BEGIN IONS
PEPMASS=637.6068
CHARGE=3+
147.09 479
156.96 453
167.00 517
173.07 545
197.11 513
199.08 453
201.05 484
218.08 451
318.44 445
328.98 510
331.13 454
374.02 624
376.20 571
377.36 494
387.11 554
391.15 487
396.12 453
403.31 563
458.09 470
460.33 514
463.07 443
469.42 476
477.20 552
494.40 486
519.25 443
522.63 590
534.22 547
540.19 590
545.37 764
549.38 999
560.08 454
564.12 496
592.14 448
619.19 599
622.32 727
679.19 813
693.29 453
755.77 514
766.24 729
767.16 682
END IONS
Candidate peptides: not identified
Observed mass: 1909.799 Da

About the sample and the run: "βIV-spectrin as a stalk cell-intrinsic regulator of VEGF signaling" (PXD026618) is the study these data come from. Derived from Mus musculus. Cell lysates in-gel digested with trypsin or in-solution digested with sequential TiO2/Fe-NTA phosphopeptide enrichment (n=3 per group); nanoLC-ESI-MS/MS positive mode on Orbitrap Fusion Lumos; Mascot/Scaffold search, Progenesis label-free quantification. Sample conditions: material: endothelial cells; extract: phosphopeptide enrichment, Fe-NTA. Run on Orbitrap Fusion Lumos. MS2 resolution: low (0.5 m/z tolerance).